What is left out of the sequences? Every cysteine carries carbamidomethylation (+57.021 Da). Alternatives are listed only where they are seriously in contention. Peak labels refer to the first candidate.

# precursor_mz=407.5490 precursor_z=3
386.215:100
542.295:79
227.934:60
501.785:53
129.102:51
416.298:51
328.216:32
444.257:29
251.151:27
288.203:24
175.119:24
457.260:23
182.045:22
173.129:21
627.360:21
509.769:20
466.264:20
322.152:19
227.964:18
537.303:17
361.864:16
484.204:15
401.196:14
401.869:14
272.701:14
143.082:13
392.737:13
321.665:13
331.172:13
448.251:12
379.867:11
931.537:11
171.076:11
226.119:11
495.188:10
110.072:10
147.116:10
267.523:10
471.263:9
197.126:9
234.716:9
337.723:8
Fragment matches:
y1: 175.119
b3-CH4SO: 226.119
y4 2+: 272.701
y2: 288.203
y5-H2O 2+: 328.216
precursor-CH4SO 3+: 386.215
y6-H2O 2+: 392.737
y3: 416.298
y7-H2O 2+: 457.260
y7 2+: 466.264
b5-CH4SO: 484.204
y8 2+: 501.785
y9 2+: 537.303
Proposed peptide: M(+15.99)AAEEEKKLR (confident, 99%)
Monoisotopic mass: 1219.6231 Da | Explained intensity: 41% | Backbone bonds with an ion: 7 of 9 | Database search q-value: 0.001 | Species: Heterocephalus glaber | Observed mass: 1219.625 Da | Residues whose order the peaks leave open: none

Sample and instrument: The study's record names Mus musculus and Heterocephalus glaber. Conditions of this sample: extract: in-gel tryptic digest. The peptides come from proteins digested with trypsin. The mass spectrometer used was Orbitrap Exploris 480, with HCD as the fragmentation method.